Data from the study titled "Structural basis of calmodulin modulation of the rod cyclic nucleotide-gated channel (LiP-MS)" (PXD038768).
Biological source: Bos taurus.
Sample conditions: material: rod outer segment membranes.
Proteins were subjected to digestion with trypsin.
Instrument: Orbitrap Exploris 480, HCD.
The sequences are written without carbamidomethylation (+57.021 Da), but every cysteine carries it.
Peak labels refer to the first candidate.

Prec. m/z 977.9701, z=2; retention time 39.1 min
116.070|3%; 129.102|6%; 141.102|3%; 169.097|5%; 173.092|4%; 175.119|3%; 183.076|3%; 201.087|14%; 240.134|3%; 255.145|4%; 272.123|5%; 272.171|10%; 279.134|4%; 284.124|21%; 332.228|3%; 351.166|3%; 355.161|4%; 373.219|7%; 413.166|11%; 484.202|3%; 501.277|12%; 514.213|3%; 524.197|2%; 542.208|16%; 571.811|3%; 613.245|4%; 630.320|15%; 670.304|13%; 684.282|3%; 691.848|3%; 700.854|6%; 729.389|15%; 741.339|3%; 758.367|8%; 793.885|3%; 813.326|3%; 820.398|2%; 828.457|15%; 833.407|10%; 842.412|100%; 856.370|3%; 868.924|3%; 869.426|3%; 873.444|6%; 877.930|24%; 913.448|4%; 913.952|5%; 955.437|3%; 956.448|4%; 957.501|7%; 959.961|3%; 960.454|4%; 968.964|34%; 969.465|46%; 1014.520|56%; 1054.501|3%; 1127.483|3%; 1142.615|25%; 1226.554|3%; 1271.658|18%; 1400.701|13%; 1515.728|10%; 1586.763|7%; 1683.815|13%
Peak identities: y1 +R at 175.119 | y2 +P at 272.171 | y3 +T at 373.219 | y4 +Q at 501.277 | y5 +E at 630.320 | y6 +V at 729.389 | y7 +V at 828.457 | y8 +E at 957.501 | y9 +G at 1014.520 | y10 +K at 1142.615 | y10^2 at 571.811 | y11 +E at 1271.658 | y12 +E at 1400.701 | y12^2 at 700.854 | y13 +D at 1515.728 | y13^2 at 758.367 | y14 +A at 1586.763 | y14^2 at 793.885 | y15 +P at 1683.815 | y15^2 at 842.412 | y16^2 +A at 877.930 | y17^2 +A at 913.448 | b2 +EA at 201.087 | b3 +A at 272.123 | b7 at 684.282 | b8 +E at 813.326 | b11 +KGE at 1127.483 | b12 +V at 1226.554 | y2-NH3 at 255.145 | y12-H2O^2 at 691.848 | y15-H2O^2 at 833.407 | y16-H2O^2 at 868.924 | b2-H2O at 183.076 | b4-H2O at 351.166 | a2 at 173.092 | p-H2O^2 at 968.964 | p-NH3^2 at 969.465 | int AP-CO at 141.102 | int AP at 169.097 | int AAP at 240.134 | int PAD at 284.124 | int APAD at 355.161 | int PADE at 413.166 | int PADEE at 542.208 | int PADEEK at 670.304 | y16-H2O^2+i at 869.426 | y17^2+i at 913.952
ID: EAAPADEEKGEVVEQTPR (99%)
PTMs: none; Chemical formula: C81H131N23O33; Monoisotopic mass: 1953.9280 Da; Share of listed intensity explained: 91%; Backbone bonds with an ion: 17 of 17; Observed mass: 1953.926 Da; Order not shown by the fragments: none